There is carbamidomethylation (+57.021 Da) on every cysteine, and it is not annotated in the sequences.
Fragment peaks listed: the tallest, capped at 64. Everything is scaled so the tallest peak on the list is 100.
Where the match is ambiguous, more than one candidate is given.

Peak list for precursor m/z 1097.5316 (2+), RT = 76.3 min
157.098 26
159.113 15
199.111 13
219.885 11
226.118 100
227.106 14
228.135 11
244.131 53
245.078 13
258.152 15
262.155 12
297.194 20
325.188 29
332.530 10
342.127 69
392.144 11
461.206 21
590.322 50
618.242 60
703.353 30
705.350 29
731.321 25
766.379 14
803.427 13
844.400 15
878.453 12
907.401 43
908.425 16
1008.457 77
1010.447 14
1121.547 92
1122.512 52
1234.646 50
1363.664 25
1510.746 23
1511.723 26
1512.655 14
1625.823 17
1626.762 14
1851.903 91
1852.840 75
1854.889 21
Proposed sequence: GVSVPEDFEIITSDDSQISR (99%)
PTMs: none
Chemical formula: C93H148N24O37
Monoisotopic mass: 2193.0437 Da
Mass error: +2.2 ppm
Intensity explained: 52%
Bond coverage: 11 of 19
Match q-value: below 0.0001
Organism: Streptococcus pneumoniae
Order taken from the database: G1-V2, V4-D7, S13-D14, S16-I18, S19-R20
Peak labels:
b3-H2O	226.118
y10	1121.547
y9	1008.457
PEDFE internal	618.242
b3	244.131
y5	590.322
y11	1234.646
y8	907.401
b4-H2O	325.188
y6	705.350
b2	157.098
y12	1363.664
y13	1510.746
ED internal	245.078
y2	262.155
EDF internal	392.144

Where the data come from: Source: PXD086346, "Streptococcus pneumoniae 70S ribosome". The biological source of the sample is Streptococcus pneumoniae TIGR4. Experimental condition: strain: TIGR4; material: purified 70S ribosome; extract: in-gel trypsin digest, three gel slices. The peptides come from proteins digested with trypsin. Instrument of acquisition: Q Exactive HF.